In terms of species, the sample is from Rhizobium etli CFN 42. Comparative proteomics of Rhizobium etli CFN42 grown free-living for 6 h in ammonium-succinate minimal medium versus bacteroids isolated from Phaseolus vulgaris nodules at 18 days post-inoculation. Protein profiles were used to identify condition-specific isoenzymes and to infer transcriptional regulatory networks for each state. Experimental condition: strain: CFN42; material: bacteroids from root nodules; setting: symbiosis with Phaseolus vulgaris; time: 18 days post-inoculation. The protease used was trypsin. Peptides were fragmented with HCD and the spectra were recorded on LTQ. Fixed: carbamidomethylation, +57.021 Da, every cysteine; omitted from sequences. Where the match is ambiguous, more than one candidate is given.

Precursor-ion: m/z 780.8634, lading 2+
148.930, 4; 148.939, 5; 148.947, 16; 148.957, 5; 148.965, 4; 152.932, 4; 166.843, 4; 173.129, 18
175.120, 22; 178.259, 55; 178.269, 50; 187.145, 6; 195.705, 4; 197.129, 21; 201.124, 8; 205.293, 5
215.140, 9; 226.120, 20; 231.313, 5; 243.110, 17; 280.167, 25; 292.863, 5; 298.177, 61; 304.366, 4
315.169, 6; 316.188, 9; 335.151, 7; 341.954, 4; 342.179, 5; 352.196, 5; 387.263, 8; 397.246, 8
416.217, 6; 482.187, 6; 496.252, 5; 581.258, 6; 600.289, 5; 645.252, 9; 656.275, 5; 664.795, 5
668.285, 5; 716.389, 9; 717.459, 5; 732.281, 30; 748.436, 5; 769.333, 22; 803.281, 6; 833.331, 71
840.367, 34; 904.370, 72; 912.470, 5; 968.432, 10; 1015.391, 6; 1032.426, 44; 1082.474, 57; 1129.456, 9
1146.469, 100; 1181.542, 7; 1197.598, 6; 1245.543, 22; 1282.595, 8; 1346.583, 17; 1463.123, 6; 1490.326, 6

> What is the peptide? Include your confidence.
{"ITTVNQATSYM[+15.9949]CR": 0.85, "LTTVNQATSYM[+15.9949]CR": 0.15}
Leucine and isoleucine cannot be told apart here.

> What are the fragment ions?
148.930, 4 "unknown"; 148.939, 5 "unknown"; 148.947, 16 "unknown"; 148.957, 5 "unknown"; 148.965, 4 "unknown"; 152.932, 4 "unknown"; 166.843, 4 "unknown"; 173.129, 18 "int. TV-28"
175.120, 22 "y_1"; 178.259, 55 "unknown"; 178.269, 50 "unknown"; 187.145, 6 "a_2"; 195.705, 4 "unknown"; 197.129, 21 "b_2-18"; 201.124, 8 "int. TV"; 205.293, 5 "unknown"
215.140, 9 "b_2"; 226.120, 20 "unknown"; 231.313, 5 "unknown"; 243.110, 17 "int. NQ"; 280.167, 25 "unknown"; 292.863, 5 "unknown"; 298.177, 61 "b_3-18"; 304.366, 4 "unknown"
315.169, 6 "int. TVN"; 316.188, 9 "b_3"; 335.151, 7 "y_2"; 341.954, 4 "unknown"; 342.179, 5 "int. VNQ"; 352.196, 5 "unknown"; 387.263, 8 "unknown"; 397.246, 8 "b_4-18"
416.217, 6 "int. TTVN"; 482.187, 6 "y_3"; 496.252, 5 "unknown"; 581.258, 6 "unknown"; 600.289, 5 "unknown"; 645.252, 9 "y_4"; 656.275, 5 "unknown"; 664.795, 5 "y_11-18^2"
668.285, 5 "y_5-64"; 716.389, 9 "unknown"; 717.459, 5 "unknown"; 732.281, 30 "y_5"; 748.436, 5 "unknown"; 769.333, 22 "y_6-64"; 803.281, 6 "unknown"; 833.331, 71 "y_6"
840.367, 34 "y_7-64"; 904.370, 72 "y_7"; 912.470, 5 "unknown"; 968.432, 10 "y_8-64"; 1015.391, 6 "y_8-17"; 1032.426, 44 "y_8"; 1082.474, 57 "y_9-64"; 1129.456, 9 "y_9-17"
1146.469, 100 "y_9"; 1181.542, 7 "y_10-64"; 1197.598, 6 "unknown"; 1245.543, 22 "y_10"; 1282.595, 8 "y_11-64"; 1346.583, 17 "y_11"; 1463.123, 6 "unknown"; 1490.326, 6 "unknown"

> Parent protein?
Extensin-like protein (NXC12_CH03190, A0AAN1BIQ6), residues 219 to 231; number of other genes with the same peptide: 1.

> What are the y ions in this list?
y1, y2, y3, y4, y5, y6, y7, y8, y9, y10 and y11.

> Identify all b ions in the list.
b2 and b3.